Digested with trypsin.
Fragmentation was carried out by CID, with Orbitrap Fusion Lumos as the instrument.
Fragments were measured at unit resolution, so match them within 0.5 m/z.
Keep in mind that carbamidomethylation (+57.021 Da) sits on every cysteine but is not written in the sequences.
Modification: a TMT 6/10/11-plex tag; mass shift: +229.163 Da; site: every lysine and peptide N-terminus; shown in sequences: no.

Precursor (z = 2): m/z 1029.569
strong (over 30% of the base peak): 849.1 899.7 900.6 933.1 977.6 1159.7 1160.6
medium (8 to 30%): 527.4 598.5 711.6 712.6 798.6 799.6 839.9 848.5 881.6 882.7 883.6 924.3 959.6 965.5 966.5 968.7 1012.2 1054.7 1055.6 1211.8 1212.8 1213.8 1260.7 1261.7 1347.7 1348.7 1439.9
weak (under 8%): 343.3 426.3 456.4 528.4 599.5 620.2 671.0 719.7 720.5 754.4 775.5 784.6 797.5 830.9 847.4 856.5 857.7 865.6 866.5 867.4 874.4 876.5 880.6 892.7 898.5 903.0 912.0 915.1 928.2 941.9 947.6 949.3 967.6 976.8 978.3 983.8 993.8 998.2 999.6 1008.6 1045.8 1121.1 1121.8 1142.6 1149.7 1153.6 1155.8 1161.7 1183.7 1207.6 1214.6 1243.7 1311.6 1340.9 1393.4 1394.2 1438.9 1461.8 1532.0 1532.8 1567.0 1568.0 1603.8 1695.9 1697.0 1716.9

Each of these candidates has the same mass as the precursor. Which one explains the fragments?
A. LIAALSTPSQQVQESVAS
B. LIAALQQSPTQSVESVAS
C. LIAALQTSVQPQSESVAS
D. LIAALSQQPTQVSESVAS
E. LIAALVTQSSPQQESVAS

Answer: A, LIAALSTPSQQVQESVAS.

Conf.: almost certain
Assignments: b7+ at 899.7, y11+ at 1159.7, b5+ at 711.6, b7-H2O+ at 881.6, b6+ at 798.6, a8+ at 968.7, b6+ iso1 at 799.6, y13+ at 1347.7, b3+ at 527.4, b10+ at 1211.8, b4+ at 598.5, y12+ at 1260.7, b2+ at 456.4, b12+ at 1438.9, y15+ iso1 at 1532.8, y15+ at 1532.0, y8+ at 847.4, y12-NH3+ at 1243.7, b3+ iso1 at 528.4, b4+ iso1 at 599.5, b1+ at 343.3, y11-NH3+ at 1142.6, y6+ at 620.2, b14+ at 1695.9, b13+ iso1 at 1568.0, b13+ at 1567.0